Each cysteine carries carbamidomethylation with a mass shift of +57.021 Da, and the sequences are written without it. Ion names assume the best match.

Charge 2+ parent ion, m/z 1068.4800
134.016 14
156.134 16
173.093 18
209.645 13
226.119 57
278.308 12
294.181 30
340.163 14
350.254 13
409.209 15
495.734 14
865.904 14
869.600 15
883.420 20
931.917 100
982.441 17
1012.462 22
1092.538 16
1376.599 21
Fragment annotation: y15^2 at 931.92; internal PQ at 226.12; y2 at 294.18; y8 at 1012.46; y11 at 1376.60; y7 at 883.42; b2 at 173.09; y16^2 at 982.44; y3 at 409.21
Interpretation: TATPQNFSNYESMKQDFK
P(correct): 0.90
Mods: none; Chemical formula: C93H138N24O32S; Theoretical neutral mass: 2134.9630 Da; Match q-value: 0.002; Precursor neutral mass: 2134.945 Da; Order not fixed by the main ion series: T1-A2, P4-F7, S8-Y10, S12-Q15, F17-K18

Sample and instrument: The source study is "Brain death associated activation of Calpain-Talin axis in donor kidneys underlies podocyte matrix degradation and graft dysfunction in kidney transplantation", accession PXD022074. Sample species: Homo sapiens. Recorded for this sample: run type: fraction series; material: kidney cortex biopsy, pooled; fraction: gel slice 12. Protease: trypsin. Instrument used: Q Exactive HF.